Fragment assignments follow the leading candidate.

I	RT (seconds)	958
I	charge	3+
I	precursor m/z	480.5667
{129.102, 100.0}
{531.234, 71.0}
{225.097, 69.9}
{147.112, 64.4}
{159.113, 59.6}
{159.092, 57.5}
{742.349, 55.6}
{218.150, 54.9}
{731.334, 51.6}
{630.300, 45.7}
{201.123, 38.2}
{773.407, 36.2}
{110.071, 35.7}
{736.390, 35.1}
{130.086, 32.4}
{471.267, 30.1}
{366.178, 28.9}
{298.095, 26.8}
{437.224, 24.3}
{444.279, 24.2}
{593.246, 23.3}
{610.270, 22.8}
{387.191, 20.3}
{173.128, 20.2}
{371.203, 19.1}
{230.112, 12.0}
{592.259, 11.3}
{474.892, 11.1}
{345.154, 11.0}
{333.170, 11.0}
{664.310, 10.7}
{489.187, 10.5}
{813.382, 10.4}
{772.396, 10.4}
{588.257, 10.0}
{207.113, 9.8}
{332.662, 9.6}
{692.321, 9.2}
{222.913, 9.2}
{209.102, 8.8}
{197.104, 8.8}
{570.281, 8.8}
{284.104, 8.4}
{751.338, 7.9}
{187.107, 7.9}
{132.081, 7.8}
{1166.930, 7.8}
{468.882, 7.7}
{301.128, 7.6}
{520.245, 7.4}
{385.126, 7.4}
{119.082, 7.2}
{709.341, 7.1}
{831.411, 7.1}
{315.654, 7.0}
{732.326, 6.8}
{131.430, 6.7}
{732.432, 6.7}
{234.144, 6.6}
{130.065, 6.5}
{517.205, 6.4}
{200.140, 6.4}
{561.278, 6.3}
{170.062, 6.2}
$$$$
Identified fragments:
| m/z | ion |
|---|---|
| 147.112 | y(1)+ +K |
| 234.144 | y(2)+ +S |
| 371.203 | y(3)+ +H |
| 531.234 | y(4)+ +C[Carbamidomethyl] |
| 630.300 | y(5)+ +V |
| 315.654 | y(5)++ |
| 366.178 | y(6)++ +T |
| 570.281 | y(10)++ |
| 301.128 | b(2)+ +WN |
| 610.270 | b(5)+ +HAT |
| 709.341 | b(6)+ +V |
| 129.102 | y(1)-H2O+ |
| 130.086 | y(1)-NH3+ |
| 813.382 | y(7)-NH3+ |
| 561.278 | y(10)-H2O++ |
| 284.104 | b(2)-NH3+ |
| 592.259 | b(5)-H2O+ |
| 593.246 | b(5)-NH3+ |
| 692.321 | b(6)-NH3+ |
| 474.892 | precursor-NH3+++ |
| 385.126 | internal-C[Carbamidomethyl]HS |
| 110.071 | imm(H) |
| 159.092 | imm(W) |
Match: WNHATVTVC[Carbamidomethyl]HSK
ID confidence: near certain, 99%
Molecular formula: C62H94N20O18S
Calculated mass: 1438.6776 Da
Error: +0.5 ppm
Intensity explained: 44%
Bond coverage: 8 of 11
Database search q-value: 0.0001

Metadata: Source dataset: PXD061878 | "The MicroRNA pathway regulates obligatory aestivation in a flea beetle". Sample source (organism): Psylliodes chrysocephalus. The sample: material: whole body, adult females (pool of 4). The digest was prepared with trypsin. Fragmentation: HCD; instrument: Q Exactive.